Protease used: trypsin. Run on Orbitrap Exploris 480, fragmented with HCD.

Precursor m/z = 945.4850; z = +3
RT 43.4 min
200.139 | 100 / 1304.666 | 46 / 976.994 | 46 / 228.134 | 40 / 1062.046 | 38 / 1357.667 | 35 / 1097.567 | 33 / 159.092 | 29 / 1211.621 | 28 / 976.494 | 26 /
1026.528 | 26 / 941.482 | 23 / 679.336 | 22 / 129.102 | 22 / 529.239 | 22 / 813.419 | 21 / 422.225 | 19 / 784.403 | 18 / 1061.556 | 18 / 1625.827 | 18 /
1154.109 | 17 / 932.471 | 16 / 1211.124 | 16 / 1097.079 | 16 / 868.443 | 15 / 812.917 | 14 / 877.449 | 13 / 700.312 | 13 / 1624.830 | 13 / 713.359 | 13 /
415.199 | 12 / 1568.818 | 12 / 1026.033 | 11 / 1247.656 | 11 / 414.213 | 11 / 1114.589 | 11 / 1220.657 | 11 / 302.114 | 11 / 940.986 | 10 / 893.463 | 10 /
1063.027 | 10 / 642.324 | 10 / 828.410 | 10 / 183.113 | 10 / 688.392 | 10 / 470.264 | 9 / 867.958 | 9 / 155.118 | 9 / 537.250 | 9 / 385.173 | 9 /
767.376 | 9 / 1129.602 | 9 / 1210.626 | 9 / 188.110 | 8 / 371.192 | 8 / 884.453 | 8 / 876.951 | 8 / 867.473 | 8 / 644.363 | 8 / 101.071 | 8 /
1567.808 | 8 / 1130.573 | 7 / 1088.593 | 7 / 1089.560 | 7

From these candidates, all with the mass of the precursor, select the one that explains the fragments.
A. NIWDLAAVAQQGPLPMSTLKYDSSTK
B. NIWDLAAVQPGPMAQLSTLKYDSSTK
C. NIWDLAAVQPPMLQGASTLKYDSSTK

A (NIWDLAAVAQQGPLPMSTLKYDSSTK). Matches among the b and y ions: 24 for A, 16 for B and 16 for C.

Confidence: 99%
Matched peaks: 422.225 y4+; 537.250 y5+ +D; 700.312 y6+ +Y; 828.410 y7+ +K; 941.482 y8+ +L; 1357.667 y12+; 679.336 y12++; 1567.808 y14+ +PL; 1624.830 y15+ +G; 812.917 y15++; 876.951 y16++ +Q; 940.986 y17++ +Q; 976.494 y18++ +A; 1026.033 y19++ +V; 1061.556 y20++ +A; 1097.079 y21++ +A; 1211.124 y23++ +DL; 228.134 b2+ +NI; 414.213 b3+ +W; 529.239 b4+ +D; 642.324 b5+ +L; 713.359 b6+ +A; 784.403 b7+ +A; 1210.626 b11+; 129.102 y1-H2O+; 159.092 y3-H2O++; 868.443 y16-NH3++; 932.471 y17-NH3++; 767.376 b7-NH3+; 200.139 a2+; 302.114 int(WD); 371.192 int(DLAA); 415.199 int(IWD); 101.071 Imm-Q; 813.419 y15++ iso1; 877.449 y16++ iso1; 976.994 y18++ iso1; 1026.528 y19++ iso1; 1211.621 y23++ iso1; 1568.818 y14+ iso1; 1625.827 y15+ iso1